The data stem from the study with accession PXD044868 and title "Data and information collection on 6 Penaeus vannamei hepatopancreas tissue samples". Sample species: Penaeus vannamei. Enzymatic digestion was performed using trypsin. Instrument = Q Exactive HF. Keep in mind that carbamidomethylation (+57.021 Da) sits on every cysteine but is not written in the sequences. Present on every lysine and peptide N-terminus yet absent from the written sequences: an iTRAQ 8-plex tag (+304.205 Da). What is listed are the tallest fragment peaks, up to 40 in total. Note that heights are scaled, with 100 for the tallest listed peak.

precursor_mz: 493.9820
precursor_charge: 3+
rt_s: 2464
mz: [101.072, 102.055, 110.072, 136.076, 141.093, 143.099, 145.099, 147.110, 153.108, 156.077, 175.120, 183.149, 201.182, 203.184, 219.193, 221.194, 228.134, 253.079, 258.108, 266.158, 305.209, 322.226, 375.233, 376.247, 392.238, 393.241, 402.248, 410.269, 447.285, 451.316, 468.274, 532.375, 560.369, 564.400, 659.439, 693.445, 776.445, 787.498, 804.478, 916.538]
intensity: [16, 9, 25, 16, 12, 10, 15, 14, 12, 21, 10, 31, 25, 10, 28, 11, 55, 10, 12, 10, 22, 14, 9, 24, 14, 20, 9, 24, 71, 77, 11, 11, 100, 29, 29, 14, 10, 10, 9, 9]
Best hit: AALVQEIK (0.99)
Share of listed intensity explained: 58%
Backbone bonds with an ion: 7 of 7
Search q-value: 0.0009
Protein match: Lectin D (C7M84_010890, A0A423T2W8)
Location: 68-75
Species: Penaeus vannamei
Neutral mass: 1478.924 Da
Cleavage: one end was not made by the enzyme
Ion assignments: {"101.072": "imm Q", "102.055": "imm E", "228.134": "internal VQ", "258.108": "internal QE", "305.209": "cleaved tag", "376.247": "b1", "402.248": "y4-H2O²⁺", "447.285": "b2", "451.316": "y1", "532.375": "a3", "560.369": "b3", "564.400": "y2", "659.439": "b4", "693.445": "y3", "787.498": "b5", "804.478": "y4-NH3", "916.538": "b6"}